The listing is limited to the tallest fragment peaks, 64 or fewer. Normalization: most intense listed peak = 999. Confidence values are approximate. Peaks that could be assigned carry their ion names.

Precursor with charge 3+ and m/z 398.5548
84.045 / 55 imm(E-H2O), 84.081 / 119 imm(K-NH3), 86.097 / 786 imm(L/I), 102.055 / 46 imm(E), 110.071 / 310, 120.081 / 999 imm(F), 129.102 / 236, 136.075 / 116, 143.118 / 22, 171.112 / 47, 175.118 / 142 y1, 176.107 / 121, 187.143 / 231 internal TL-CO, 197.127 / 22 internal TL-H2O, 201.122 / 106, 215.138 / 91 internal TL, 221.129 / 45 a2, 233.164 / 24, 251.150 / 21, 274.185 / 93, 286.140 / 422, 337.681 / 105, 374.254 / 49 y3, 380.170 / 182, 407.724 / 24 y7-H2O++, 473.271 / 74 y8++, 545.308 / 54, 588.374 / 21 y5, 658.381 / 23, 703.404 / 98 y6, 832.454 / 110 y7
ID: FTLEDTLAKR, confident
Molecular formula: C53H88N14O17
Monoisotopic mass: 1192.6452 Da
Mass error: -2.2 ppm
Share of listed intensity explained: 61%
Bond coverage: 6 of 9
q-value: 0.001
Source protein: N-carbamoyl-beta-alanine amidohydrolase/allantoine amidohydrolase 2 (hyuC, Q88FQ3)
Position in protein: 156-165
Organism: Pseudomonas putida
Observed mass: 1192.643 Da
Order taken from the database: F1-T2, T6-L7, A8-K9

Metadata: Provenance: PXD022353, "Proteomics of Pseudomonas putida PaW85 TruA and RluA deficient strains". Species sampled: Pseudomonas putida KT2440. Experimental condition: strain: PaW85 (KT2440 isogenic); material: whole cells; genotype: truA deletion; medium: M9 glucose + casamino acids; time: mid-log phase. Proteolysis: trypsin. Data acquired on LTQ Orbitrap XL.